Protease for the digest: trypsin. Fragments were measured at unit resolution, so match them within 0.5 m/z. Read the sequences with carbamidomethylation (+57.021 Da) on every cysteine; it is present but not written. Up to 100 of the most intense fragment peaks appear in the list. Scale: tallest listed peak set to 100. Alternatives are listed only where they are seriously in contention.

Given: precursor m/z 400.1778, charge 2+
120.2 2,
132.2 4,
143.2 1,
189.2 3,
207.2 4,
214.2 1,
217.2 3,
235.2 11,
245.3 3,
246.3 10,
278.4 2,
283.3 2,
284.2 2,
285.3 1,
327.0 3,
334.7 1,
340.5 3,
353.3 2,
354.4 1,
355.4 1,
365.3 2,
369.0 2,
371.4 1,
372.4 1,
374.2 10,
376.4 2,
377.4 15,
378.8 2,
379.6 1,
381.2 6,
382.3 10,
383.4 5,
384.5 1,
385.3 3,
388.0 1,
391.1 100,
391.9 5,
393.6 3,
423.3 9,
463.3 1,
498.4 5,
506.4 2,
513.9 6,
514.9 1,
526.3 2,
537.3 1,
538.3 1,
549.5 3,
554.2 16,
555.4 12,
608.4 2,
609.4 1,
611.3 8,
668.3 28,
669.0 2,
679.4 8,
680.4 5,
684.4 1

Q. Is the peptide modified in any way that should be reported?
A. No.

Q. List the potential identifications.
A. YVCMGGL, probability 0.95

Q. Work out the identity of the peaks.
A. y1 (132.2) | y2 (189.2) | a2 (235.2) | b2-H2O (245.3) | y3 (246.3) | y4 (377.4) | precursor-H2O(2+) (391.1) | b3 (423.3) | b4 (554.2) | b5 (611.3) | b6 (668.3)